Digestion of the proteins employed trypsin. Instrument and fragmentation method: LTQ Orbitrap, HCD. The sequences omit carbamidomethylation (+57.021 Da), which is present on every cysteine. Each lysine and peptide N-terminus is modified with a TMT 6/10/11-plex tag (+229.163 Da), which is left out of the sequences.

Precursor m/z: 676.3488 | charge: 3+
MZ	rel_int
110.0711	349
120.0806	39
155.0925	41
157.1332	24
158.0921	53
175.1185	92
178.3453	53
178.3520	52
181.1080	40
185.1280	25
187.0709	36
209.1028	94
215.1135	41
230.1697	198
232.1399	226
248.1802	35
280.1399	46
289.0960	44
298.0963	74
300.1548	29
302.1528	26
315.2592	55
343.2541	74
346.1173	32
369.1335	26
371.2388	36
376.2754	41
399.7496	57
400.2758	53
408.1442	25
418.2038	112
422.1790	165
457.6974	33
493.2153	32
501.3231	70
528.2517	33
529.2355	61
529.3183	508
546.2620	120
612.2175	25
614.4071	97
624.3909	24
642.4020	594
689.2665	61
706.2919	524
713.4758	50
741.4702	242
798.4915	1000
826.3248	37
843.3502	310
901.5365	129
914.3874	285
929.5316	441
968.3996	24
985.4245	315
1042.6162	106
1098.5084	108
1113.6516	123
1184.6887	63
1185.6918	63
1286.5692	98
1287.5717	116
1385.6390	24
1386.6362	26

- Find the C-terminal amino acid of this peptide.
  R, arginine.

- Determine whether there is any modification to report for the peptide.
  None.

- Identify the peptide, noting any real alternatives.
  IGELVGMLAAHCQGEGR
Probability: 99%
Close rivals: none

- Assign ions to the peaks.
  {"imm. H": 110.0711, "LA-CO internal": 157.1332, "y1-NH3": 158.0921, "y1": 175.1185, "AH-CO internal": 181.1080, "LA internal": 185.1280, "GE internal": 187.0709, "AH internal": 209.1028, "y2-NH3": 215.1135, "intact tag": 230.1697, "y2": 232.1399, "AAH internal": 280.1399, "CQ internal": 289.0960, "HC internal": 298.0963, "GEL internal": 300.1548, "GML internal": 302.1528, "a1": 315.2592, "b1": 343.2541, "CQG internal": 346.1173, "AHC internal": 369.1335, "b2": 400.2758, "y4": 418.2038, "y7++": 422.1790, "y8++": 457.6974, "y9++": 493.2153, "a3": 501.3231, "y5-H2O": 528.2517, "y5-NH3": 529.2355, "b3": 529.3183, "y5": 546.2620, "a4": 614.4071, "b4-H2O": 624.3909, "b4": 642.4020, "y6-NH3": 689.2665, "y6": 706.2919, "a5": 713.4758, "b5": 741.4702, "b6": 798.4915, "y7-NH3": 826.3248, "y7": 843.3502, "a7": 901.5365, "y8": 914.3874, "b7": 929.5316, "y9-NH3": 968.3996, "y9": 985.4245, "b8": 1042.6162, "y10": 1098.5084, "b9": 1113.6516, "b10": 1184.6887, "b10 iso1": 1185.6918, "y12": 1286.5692, "y12 iso1": 1287.5717, "y13": 1385.6390, "y13 iso1": 1386.6362}

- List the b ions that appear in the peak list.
  b1, b2, b3, b4, b5, b6, b7, b8, b9 and b10.